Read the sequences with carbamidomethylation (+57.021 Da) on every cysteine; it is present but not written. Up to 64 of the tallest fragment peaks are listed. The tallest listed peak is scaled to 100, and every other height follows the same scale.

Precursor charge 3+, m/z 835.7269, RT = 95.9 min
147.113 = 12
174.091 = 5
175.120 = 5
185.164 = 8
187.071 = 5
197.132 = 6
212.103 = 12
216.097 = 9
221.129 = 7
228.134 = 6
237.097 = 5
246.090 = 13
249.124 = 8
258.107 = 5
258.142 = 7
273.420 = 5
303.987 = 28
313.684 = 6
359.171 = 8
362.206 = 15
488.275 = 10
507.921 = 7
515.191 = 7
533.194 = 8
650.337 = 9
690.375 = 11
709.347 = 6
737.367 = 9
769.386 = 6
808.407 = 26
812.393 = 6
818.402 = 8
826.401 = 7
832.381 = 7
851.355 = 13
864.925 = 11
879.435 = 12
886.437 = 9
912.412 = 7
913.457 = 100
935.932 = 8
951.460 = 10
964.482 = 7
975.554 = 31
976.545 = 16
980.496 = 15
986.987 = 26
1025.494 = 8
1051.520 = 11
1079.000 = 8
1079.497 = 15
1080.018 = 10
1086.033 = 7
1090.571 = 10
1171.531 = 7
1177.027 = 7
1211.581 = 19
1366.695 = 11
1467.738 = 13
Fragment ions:
147.113  y1 +K
975.554  y8
488.275  y8²⁺
1090.571  y9 +D
1366.695  y11 +FE
1467.738  y12 +T
864.925  y14²⁺ +NF
913.457  y15²⁺ +P
986.987  y16²⁺ +F
187.071  b2 +AD
533.194  b5 +MNT
258.142  y2-H2O
1086.033  y18-NH3²⁺
515.191  b5-H2O
1171.531  b20-NH3²⁺
359.171  internal FPN
Shortlist:
- ADMNTFPNFTFEDPKFEVVEK: fairly confident, 90%
Precursor mass error: +0.8 ppm | Matched intensity: 39% | Cleavages seen: 9 of 20 | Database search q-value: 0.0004 | From protein: ATP synthase peripheral stalk subunit F6, mitochondrial (ATP5PF, P02721) | Position in protein: 85-105 | Neutral mass: 2504.159 Da | Order not fixed by the main ion series: A1-D2, M3-T5, N8-F9, F11-E12, P14-E20

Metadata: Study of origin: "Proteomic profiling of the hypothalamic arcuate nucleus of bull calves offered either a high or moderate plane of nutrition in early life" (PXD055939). The sample analysed here came from Bos taurus. Conditions of this sample: material: hypothalamic arcuate nucleus. Cleaved with trypsin. MS2 spectra: HCD, acquired on Q Exactive HF.